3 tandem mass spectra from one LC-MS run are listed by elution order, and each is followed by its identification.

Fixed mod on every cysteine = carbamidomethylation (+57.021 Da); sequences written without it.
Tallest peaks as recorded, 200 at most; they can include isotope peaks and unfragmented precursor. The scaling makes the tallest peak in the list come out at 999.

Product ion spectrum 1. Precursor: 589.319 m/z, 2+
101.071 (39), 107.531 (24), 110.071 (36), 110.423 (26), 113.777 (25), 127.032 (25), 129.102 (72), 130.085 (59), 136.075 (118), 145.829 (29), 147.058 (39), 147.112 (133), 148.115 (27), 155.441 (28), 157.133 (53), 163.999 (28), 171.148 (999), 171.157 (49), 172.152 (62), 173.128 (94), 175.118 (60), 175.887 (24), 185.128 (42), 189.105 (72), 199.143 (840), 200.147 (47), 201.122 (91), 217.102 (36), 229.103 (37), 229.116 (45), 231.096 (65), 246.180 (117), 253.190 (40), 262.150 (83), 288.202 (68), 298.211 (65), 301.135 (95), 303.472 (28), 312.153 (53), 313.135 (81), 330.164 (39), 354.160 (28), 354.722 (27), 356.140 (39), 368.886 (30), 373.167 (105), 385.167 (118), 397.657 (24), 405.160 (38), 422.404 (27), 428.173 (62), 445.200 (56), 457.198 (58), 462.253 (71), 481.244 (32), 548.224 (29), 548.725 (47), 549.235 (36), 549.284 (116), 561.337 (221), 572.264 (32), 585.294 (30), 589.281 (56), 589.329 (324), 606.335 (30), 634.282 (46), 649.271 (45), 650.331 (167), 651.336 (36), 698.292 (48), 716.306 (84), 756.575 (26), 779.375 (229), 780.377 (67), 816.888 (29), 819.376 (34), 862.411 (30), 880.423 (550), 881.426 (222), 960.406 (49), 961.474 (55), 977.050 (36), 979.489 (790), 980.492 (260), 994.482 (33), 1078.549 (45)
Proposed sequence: VVVTETSSEVK
Confidence: 0.99
Share of listed intensity explained: 65% | Backbone bonds with an ion: 9 of 10
Labelled peaks: y1 (147.112), y2 (246.180), y4 (462.253), y5 (549.284), y6 (650.331), y7 (779.375), y8 (880.423), y9 (979.489), y10 (1078.549), b2 (199.143), b3 (298.211), y1-H2O (129.102), y1-NH3 (130.085), y8-H2O (862.411), y9-H2O (961.474), y9-H2O^2+ (481.244), a2 (171.148), int(VT-CO) (173.128), int(VT) (201.122), int(EV) (229.116), int(TE) (231.096), int(VTE-H2O) (312.153), int(VTE) (330.164), int(ETSS) (405.160), y1 isotope (148.115), a2 isotope (172.152), b2 isotope (200.147), y6 isotope (651.336), y7 isotope (780.377), y8 isotope (881.426), y9 isotope (980.492)

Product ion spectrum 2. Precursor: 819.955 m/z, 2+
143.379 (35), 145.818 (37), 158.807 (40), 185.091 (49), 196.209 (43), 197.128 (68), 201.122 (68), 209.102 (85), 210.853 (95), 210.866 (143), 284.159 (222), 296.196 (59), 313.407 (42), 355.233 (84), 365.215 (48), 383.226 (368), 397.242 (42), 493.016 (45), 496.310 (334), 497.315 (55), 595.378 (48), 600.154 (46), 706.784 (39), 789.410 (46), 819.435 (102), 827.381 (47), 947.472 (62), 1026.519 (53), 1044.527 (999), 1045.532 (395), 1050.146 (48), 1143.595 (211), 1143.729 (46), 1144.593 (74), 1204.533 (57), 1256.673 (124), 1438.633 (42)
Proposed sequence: SPVVIVPGTGGSQLEAK
Confidence: 0.90
Share of listed intensity explained: 77% | Backbone bonds with an ion: 7 of 16
Labelled peaks: y8 (789.410), y10 (947.472), y11 (1044.527), y12 (1143.595), y13 (1256.673), b2 (185.091), b3 (284.159), b4 (383.226), b5 (496.310), b6 (595.378), y2-NH3 (201.122), y11-H2O (1026.519), b4-H2O (365.215), a4 (355.233), int(PV) (197.128), int(PVV) (296.196), b5 isotope (497.315), y11 isotope (1045.532), y12 isotope (1144.593)

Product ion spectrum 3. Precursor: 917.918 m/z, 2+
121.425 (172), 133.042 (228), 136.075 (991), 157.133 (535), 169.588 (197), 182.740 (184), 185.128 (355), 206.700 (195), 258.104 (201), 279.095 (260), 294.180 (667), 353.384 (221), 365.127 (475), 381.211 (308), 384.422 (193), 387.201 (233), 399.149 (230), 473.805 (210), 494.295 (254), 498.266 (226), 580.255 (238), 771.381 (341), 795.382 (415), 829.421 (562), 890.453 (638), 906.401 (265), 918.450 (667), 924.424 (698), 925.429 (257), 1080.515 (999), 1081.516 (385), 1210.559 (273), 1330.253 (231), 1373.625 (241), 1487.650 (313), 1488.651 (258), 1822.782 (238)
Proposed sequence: ALYDYEGVEGDELSFK
Confidence: 0.90
Share of listed intensity explained: 50% | Backbone bonds with an ion: 8 of 15
Labelled peaks: y2 (294.180), y3 (381.211), y4 (494.295), y7 (795.382), y8 (924.424), y10 (1080.515), y13 (1487.650), b2 (185.128), a2 (157.133), int(YD) (279.095), imm Y (136.075), y8 isotope (925.429), y10 isotope (1081.516), y13 isotope (1488.651)

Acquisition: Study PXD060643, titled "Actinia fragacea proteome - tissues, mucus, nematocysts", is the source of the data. The sample was taken from Actinia fragacea. SDT lysis with sonication (tissues homogenised), FASP with trypsin digestion, C18 desalting; nano-LC-MS/MS on PepMap C18 column, Q Exactive HF, positive mode, data-dependent top-15 acquisition. The proteins were cleaved with trypsin. The mass spectrometer used for acquisition was Q Exactive HF.